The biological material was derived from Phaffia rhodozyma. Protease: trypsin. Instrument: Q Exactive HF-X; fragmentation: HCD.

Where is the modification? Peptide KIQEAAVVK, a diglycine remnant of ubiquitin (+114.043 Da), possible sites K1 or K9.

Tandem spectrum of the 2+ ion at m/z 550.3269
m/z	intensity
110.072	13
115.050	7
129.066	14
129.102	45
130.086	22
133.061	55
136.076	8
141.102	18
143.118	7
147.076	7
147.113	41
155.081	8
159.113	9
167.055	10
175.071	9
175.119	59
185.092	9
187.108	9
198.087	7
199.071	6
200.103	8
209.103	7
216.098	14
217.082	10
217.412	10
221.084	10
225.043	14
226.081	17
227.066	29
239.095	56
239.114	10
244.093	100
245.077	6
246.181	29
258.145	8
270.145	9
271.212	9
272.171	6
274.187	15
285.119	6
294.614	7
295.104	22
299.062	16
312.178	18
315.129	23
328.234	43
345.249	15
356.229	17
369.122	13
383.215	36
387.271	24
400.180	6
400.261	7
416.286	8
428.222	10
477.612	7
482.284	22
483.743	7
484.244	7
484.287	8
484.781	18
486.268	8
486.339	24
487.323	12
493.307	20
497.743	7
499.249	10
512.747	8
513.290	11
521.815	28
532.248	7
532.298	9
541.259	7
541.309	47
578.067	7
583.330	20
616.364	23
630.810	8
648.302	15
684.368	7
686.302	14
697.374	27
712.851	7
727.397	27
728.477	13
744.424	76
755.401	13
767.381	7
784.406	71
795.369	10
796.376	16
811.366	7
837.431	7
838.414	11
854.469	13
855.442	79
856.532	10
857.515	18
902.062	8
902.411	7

K1, not K9, is consistent with y1 at 147.113, y2 at 246.181 and y7 at 744.424. The site is K1: K(gg)IQEAAVVK.

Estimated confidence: confident, 99%
Peak identities:
  147.113 y1 +K
  246.181 y2 +V
  345.249 y3 +V
  416.286 y4 +A
  487.323 y5 +A
  616.364 y6 +E
  744.424 y7 +Q
  857.515 y8 +I
  356.229 b2 +K(gg)I
  484.287 b3 +Q
  684.368 b5 +EA
  755.401 b6 +A
  854.469 b7 +V
  129.102 y1-H2O
  130.086 y1-NH3
  727.397 y7-NH3
  328.234 a2
  400.180 internal-QEAA